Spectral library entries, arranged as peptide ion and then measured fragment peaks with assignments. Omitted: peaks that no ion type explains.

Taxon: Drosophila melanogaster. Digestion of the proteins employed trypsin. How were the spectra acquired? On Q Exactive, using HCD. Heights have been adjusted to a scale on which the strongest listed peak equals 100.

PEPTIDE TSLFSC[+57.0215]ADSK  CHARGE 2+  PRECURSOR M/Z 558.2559
814.345 / 38 = y7
667.269 / 50 = y6
580.243 / 25 = y5
434.132 / 13 = internal-SC[+57.0215]AD
420.208 / 17 = y4
349.171 / 14 = y3
347.103 / 22 = internal-C[+57.0215]AD
284.161 / 39 = b3-H2O
234.145 / 66 = y2
216.134 / 20 = y2-H2O
189.088 / 37 = b2
171.077 / 22 = b2-H2O
161.092 / 56 = a2
147.113 / 63 = y1
133.043 / 15 = imm C(cam)
130.087 / 33 = y1-NH3
129.102 / 71 = y1-H2O
120.081 / 100 = imm F
Match confidence: 99%

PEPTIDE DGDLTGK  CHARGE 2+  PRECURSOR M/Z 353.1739
590.314 / 6 = y6
533.292 / 6 = y5
418.266 / 24 = y4
400.255 / 8 = y4-H2O
387.189 / 8 = internal-GDLT
305.182 / 74 = y3
288.081 / 12 = b3
287.171 / 8 = y3-H2O
270.073 / 5 = b3-H2O
258.145 / 8 = y5-H2O 2+
215.139 / 8 = internal-LT
204.134 / 100 = y2
201.124 / 26 = y4-NH3 2+
187.144 / 8 = internal-LT-CO
187.108 / 9 = y2-NH3
186.124 / 26 = y2-H2O
173.056 / 37 = b2
159.077 / 18 = internal-TG
155.045 / 5 = b2-H2O
147.113 / 69 = y1
145.061 / 45 = a2
131.081 / 29 = internal-TG-CO
130.086 / 46 = y1-NH3
129.102 / 83 = y1-H2O
101.108 / 6 = imm K
Match confidence: 99%